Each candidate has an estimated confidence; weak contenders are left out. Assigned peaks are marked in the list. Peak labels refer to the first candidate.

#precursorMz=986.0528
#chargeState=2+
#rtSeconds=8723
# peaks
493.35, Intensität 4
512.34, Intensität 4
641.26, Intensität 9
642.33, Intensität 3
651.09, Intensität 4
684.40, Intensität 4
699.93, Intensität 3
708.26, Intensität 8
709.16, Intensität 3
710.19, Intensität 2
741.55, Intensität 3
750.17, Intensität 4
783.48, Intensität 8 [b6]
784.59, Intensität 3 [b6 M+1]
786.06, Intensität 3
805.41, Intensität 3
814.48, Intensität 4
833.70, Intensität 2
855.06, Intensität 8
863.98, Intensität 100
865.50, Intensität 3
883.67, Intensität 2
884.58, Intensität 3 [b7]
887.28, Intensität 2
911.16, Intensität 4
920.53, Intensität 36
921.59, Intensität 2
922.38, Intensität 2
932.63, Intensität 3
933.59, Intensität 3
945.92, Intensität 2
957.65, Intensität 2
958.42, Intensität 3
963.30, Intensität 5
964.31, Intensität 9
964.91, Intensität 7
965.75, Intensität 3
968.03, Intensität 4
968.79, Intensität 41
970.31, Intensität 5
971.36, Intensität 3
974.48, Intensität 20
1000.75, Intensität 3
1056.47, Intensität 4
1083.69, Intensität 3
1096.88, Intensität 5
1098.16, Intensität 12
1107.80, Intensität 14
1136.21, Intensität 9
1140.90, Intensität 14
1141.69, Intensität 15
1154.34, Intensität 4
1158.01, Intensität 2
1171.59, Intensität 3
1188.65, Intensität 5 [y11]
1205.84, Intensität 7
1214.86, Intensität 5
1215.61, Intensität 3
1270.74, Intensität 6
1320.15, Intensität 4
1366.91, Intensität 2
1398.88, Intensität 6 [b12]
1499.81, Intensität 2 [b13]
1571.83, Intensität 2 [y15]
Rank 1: [+229.1629]-AVGNIVTGDDVQTQVIL
Probability: 90%
Alternatives: none in contention
PTMs: a TMT 6/10/11-plex tag on the N-terminus | Elemental formula: C83[13C]4H148N21[15N]O29 | Explained intensity: 6% | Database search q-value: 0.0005 | Taxon: Paratrimastix pyriformis | Measured neutral mass: 1970.091 Da | Residues whose order the peaks leave open: A1-V2, G3-V6, G8-Q12, Q14-L17

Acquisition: Source species: Paratrimastix pyriformis. The study maps the subcellular proteome of the free-living anaerobic flagellate Paratrimastix pyriformis, which has reduced mitochondria, using LOPIT. Differential centrifugation fractions were TMT-labelled, pooled into one multiplex and split into high-pH reversed-phase fractions, to assign proteins to organelles including those of one-carbon folate metabolism. Conditions of this sample: material: cells; tmt channels: differential centrifugation subcellular fractions (LOPIT). Enzyme: trypsin. The mass spectrometer used was Orbitrap Fusion, with CID as the fragmentation method. Fragment m/z values are accurate only to about 0.5.